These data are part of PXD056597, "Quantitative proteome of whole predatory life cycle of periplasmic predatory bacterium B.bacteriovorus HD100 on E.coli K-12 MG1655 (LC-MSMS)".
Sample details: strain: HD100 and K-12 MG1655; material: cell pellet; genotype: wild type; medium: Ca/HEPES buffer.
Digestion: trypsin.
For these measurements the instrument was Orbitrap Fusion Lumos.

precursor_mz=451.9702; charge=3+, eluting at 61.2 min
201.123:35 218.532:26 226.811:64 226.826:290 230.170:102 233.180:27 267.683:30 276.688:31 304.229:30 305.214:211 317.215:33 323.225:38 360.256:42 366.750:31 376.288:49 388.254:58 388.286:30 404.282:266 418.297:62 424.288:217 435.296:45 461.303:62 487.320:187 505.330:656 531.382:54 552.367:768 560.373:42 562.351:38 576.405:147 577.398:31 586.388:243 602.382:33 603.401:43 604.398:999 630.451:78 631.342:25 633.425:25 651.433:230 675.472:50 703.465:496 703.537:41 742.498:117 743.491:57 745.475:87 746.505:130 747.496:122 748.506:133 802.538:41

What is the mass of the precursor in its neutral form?
The m/z less the proton mass (1.00728), all multiplied by 3, is 1352.889 Da.

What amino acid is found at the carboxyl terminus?
Lysine, written K.

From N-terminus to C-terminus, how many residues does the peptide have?
Number of residues: 7.

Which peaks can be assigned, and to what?
604.398: b3; 552.367: y2; 505.330: b2; 703.465: b4; 404.282: b1; 586.388: b3-H2O; 651.433: y3; 305.214: tag ion; 487.320: b2-H2O; 576.405: a3; 675.472: a4; 376.288: a1; 802.538: b5; 201.123: internal TV; 317.215: y3-H2O^2; 366.750: y4-H2O^2; 276.688: y2^2; 267.683: y2-H2O^2; 633.425: y3-H2O

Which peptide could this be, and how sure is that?
- [TMTpro]-VTVVVTK[TMTpro] (fairly confident, 90%)

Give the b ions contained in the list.
b1, b2, b3, b4 and b5.

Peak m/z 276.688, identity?
m/z 276.688 represents y2^2, namely the last 2 residues (TK), charge 2+.